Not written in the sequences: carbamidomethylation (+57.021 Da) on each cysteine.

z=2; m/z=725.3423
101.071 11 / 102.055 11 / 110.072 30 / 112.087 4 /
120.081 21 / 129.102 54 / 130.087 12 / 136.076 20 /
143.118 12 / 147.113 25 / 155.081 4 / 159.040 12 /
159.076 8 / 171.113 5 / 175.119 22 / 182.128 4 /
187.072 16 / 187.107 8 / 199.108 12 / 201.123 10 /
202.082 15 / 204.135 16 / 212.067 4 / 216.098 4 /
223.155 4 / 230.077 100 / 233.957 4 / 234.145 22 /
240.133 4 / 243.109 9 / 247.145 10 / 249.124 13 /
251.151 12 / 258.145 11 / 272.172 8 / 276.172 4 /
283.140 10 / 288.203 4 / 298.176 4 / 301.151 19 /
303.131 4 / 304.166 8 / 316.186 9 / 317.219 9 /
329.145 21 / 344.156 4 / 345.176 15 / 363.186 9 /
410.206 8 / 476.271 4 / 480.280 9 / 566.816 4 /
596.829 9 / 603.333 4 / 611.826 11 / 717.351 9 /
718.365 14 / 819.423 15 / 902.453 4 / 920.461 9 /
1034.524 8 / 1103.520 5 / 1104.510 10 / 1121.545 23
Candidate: [Carbamyl]-DAVSNTTNQLESK (99%)
Mods: carbamylation on the N-terminus
Monoisotopic mass: 1448.6743 Da
Intensity explained: 60%
Bonds covered: 11 of 12
Source protein: Kinectin (KTN1, Q86UP2)
Residues whose order the peaks leave open: N8-Q9
Assignments:
101.071 11 imm(Q) / 102.055 11 imm(E) / 110.072 30 none / 112.087 4 none /
120.081 21 none / 129.102 54 y1-H2O / 130.087 12 y1-NH3 / 136.076 20 none /
143.118 12 internal AV-CO / 147.113 25 y1 / 155.081 4 none / 159.040 12 b1 /
159.076 8 none / 171.113 5 internal AV / 175.119 22 none / 182.128 4 none /
187.072 16 none / 187.107 8 internal VS / 199.108 12 none / 201.123 10 none /
202.082 15 a2 / 204.135 16 none / 212.067 4 b2-H2O / 216.098 4 internal NT /
223.155 4 none / 230.077 100 b2 / 233.957 4 none / 234.145 22 y2 /
240.133 4 internal AVS-H2O / 243.109 9 internal NQ / 247.145 10 none / 249.124 13 none /
251.151 12 none / 258.145 11 internal AVS / 272.172 8 none / 276.172 4 none /
283.140 10 none / 288.203 4 none / 298.176 4 none / 301.151 19 a3 /
303.131 4 internal SNT / 304.166 8 none / 316.186 9 none / 317.219 9 none /
329.145 21 b3 / 344.156 4 internal TNQ / 345.176 15 y3-H2O / 363.186 9 y3 /
410.206 8 none / 476.271 4 y4 / 480.280 9 none / 566.816 4 none /
596.829 9 none / 603.333 4 none / 611.826 11 none / 717.351 9 none /
718.365 14 y6 / 819.423 15 y7 / 902.453 4 y8-H2O / 920.461 9 y8 /
1034.524 8 y9 / 1103.520 5 y10-H2O / 1104.510 10 y10-NH3 / 1121.545 23 y10

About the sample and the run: The material is from Homo sapiens. Recorded for this sample: material: lung tissue; clinical group: lung squamous cell carcinoma tumor; method: label-free LC-MS/MS, Q Exactive, basic reversed-phase fractionation; fraction: bRPLC fraction 12. Protease for the digest: trypsin. MS/MS fragmentation: HCD.